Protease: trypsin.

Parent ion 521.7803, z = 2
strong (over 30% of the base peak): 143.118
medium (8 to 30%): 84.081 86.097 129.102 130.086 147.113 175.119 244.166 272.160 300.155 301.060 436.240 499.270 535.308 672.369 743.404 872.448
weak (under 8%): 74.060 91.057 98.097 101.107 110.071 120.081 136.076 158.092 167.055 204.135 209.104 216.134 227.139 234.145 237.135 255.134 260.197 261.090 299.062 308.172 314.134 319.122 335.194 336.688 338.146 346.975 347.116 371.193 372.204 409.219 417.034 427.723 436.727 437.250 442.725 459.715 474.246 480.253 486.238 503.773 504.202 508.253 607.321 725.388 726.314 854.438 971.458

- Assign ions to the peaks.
  y1+ at 147.113, y2+ at 234.145, y3+ at 335.194, y4+ at 436.240, y5+ at 535.308, y6+ at 672.369, y6++ at 336.688, y7+ at 743.404, y7++ at 372.204, y8+ at 872.448, y8++ at 436.727, b2+ at 300.155, b3+ at 371.193, b4+ at 508.253, b5+ at 607.321, y1-H2O+ at 129.102, y1-NH3+ at 130.086, y2-H2O+ at 216.134, y7-H2O+ at 725.388, y8-H2O+ at 854.438, y8-H2O++ at 427.723, a1+ at 143.118, a2+ at 272.160, a4+ at 480.253, int AH at 209.104, int HV at 237.135, int AHV at 308.172, int EAH at 338.146, int AHVT at 409.219, T immonium at 74.060, K-NH3 immonium at 84.081, L/I immonium at 86.097, K immonium at 101.107, H immonium at 110.071

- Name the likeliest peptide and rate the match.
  {"[+57.0215]-LEAHVTTSK": 0.90}

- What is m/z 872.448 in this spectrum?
  The ion observed at m/z 872.448 is y8+. It represents the last 8 residues (EAHVTTSK), charge 1+.

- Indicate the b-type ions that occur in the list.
  b2, b3, b4 and b5.

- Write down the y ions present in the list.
  y1, y2, y3, y4, y5, y6, y7 and y8.

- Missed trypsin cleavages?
  The peptide contains none.